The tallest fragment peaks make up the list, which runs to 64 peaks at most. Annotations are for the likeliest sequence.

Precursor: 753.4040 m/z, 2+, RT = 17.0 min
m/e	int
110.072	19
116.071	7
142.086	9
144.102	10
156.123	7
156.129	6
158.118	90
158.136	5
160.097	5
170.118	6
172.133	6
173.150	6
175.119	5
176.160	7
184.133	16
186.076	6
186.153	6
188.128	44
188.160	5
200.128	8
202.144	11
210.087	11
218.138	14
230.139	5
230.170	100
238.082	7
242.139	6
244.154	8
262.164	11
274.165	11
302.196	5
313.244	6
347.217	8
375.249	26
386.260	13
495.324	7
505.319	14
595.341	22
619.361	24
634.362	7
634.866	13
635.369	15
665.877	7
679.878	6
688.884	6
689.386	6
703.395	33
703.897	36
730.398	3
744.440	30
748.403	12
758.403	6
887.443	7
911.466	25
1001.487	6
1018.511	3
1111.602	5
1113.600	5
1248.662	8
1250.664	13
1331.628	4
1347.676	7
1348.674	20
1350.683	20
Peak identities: 505.319 -> y2 +K[+229.1629]E; 619.361 -> y3 +N; 748.403 -> y4 +E; 911.466 -> y5 +Y; 595.341 -> b2 +[+229.1629]-HK[+100.0160]; 758.403 -> b3 +Y; 887.443 -> b4 +E; 1001.487 -> b5 +N; 679.878 -> b6++ +K[+229.1629]; 730.398 -> y4-H2O; 110.072 -> imm(H); 230.170 -> intact tag
Putative peptide: [+229.1629]-HK[+100.0160]YENK[+229.1629]E, 0.90
Elemental formula: C61[13C]8H106N14[15N]2O21
Calculated monoisotopic mass: 1504.7928 Da
Error: +0.5 ppm
Cleavages seen: 5 of 6
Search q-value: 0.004
Organism: Mus musculus
Precursor neutral mass: 1504.793 Da

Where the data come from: Source organism: Mus musculus. Conditions of this sample: strain: C57BL/6 background; material: tibialis anterior muscle; health: mixed: healthy and Duchenne muscular dystrophy models; multiplexed genotypes: wild type, mdx, mdx52 (3 mice each); fraction: IEF fraction 68. Proteins were digested with trypsin. MS2 spectra: HCD, acquired on Q Exactive.